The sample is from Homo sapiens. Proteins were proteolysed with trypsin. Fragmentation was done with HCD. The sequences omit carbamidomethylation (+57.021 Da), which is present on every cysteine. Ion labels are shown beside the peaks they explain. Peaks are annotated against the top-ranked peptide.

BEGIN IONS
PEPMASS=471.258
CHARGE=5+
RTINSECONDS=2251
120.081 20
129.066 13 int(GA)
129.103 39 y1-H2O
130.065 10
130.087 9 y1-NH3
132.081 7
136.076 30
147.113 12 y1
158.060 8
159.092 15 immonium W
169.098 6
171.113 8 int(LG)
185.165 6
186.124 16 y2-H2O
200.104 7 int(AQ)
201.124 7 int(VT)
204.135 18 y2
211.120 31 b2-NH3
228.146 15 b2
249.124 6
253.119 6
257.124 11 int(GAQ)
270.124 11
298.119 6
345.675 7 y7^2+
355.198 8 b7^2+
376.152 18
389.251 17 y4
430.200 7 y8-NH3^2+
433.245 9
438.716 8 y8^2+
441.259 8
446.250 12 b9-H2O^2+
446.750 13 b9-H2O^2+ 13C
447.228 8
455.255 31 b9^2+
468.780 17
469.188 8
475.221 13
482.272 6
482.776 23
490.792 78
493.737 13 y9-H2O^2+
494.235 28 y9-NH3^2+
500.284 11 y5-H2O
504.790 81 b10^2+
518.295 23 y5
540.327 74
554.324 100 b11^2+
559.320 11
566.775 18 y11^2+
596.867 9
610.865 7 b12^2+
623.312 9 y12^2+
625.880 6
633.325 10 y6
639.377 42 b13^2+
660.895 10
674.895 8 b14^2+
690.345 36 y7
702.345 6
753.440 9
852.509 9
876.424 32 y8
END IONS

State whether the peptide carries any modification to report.
No modifications to list.

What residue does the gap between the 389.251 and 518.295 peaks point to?
The observed gap, 129.044, agrees with the residue mass of glutamate (E), 129.043.

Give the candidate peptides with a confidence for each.
1. ARPGGNRVTVVLGAQWGDEGKGK | 0.99

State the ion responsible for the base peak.
The signal at m/z 554.324 corresponds to b11^2+, namely the first 11 residues (ARPGGNRVTVV), charge 2+.

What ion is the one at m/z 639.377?
m/z 639.377: b13^2+, the first 13 residues (ARPGGNRVTVVLG), charge 2+.

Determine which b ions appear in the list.
b2, b7, b9, b10, b11, b12, b13 and b14.

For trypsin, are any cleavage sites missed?
2 (after R7 and K21).